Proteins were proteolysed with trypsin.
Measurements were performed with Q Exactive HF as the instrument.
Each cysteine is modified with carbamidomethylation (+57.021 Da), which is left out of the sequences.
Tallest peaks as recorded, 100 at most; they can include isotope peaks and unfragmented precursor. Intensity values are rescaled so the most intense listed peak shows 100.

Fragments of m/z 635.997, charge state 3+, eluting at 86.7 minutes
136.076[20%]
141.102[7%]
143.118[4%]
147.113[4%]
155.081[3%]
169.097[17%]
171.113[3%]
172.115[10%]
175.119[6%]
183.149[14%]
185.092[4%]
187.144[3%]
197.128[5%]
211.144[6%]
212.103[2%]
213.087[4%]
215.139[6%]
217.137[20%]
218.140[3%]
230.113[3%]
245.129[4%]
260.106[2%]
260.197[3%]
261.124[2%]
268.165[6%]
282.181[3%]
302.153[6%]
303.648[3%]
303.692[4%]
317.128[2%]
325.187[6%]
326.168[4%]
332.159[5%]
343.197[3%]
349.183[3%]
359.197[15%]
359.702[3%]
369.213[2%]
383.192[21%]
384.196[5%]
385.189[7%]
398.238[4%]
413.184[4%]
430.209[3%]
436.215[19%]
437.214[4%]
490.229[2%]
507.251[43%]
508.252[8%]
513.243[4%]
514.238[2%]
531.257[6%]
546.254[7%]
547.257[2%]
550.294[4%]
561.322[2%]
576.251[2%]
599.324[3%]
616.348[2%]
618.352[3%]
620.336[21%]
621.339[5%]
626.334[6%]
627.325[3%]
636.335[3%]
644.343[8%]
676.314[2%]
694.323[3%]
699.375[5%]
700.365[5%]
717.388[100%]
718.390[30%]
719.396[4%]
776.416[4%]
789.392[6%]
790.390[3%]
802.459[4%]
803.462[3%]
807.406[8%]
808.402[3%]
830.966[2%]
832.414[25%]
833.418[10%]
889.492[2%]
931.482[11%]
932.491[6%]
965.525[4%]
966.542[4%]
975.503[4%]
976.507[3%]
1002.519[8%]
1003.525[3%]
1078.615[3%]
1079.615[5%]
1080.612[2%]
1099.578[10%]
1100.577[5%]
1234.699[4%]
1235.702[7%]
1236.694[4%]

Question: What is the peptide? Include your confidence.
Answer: LTQMGIYPAVDPLASSSR
Probability: 99%

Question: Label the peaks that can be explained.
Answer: 136.076 is imm(Y) | 141.102 is internal PA-CO | 143.118 is internal GI-CO | 169.097 is internal PA | 171.113 is internal GI | 175.119 is y1 | 183.149 is internal PL-CO | 185.092 is internal DP-CO | 187.144 is a2 | 197.128 is b2-H2O | 211.144 is internal PL | 212.103 is internal TQ-H2O | 213.087 is internal DP | 215.139 is b2 | 230.113 is internal TQ | 260.106 is internal QM | 261.124 is internal YP | 268.165 is internal PAV | 282.181 is internal PLA | 317.128 is internal QMG | 325.187 is b3-H2O | 326.168 is b3-NH3 | 332.159 is y3-NH3 | 343.197 is b3 | 349.183 is y3 | 359.197 is y7++ | 359.702 is y7++ 13C | 369.213 is internal PLAS | 383.192 is internal PAVD | 384.196 is internal PAVD 13C | 430.209 is internal QMGI | 436.215 is y4 | 437.214 is y4 13C | 490.229 is y5-NH3 | 507.251 is y5 | 508.252 is y5 13C | 513.243 is b5-H2O | 514.238 is b5-NH3 | 531.257 is b5 | 550.294 is y11++ | 616.348 is a6 | 620.336 is y6 | 621.339 is y6 13C | 626.334 is b6-H2O | 644.343 is b6 | 699.375 is y7-H2O | 700.365 is y7-NH3 | 717.388 is y7 | 718.390 is y7 13C | 719.396 is y7 13C2 | 789.392 is b7-H2O | 790.390 is b7-H2O 13C | 807.406 is b7 | 832.414 is y8 | 833.418 is y8 13C | 931.482 is y9 | 932.491 is y9 13C | 975.503 is b9 | 976.507 is b9 13C | 1002.519 is y10 | 1003.525 is y10 13C | 1099.578 is y11 | 1100.577 is y11 13C
Likely co-fragmented peptide: MLGPTGIGVLYGKEDILK/3 at m/z 635.36, with 147.113 is y1 | 245.129 is b2 | 260.197 is y2 | 302.153 is b3 | 965.525 is y8 | 1078.615 is y9 | 1234.699 is y11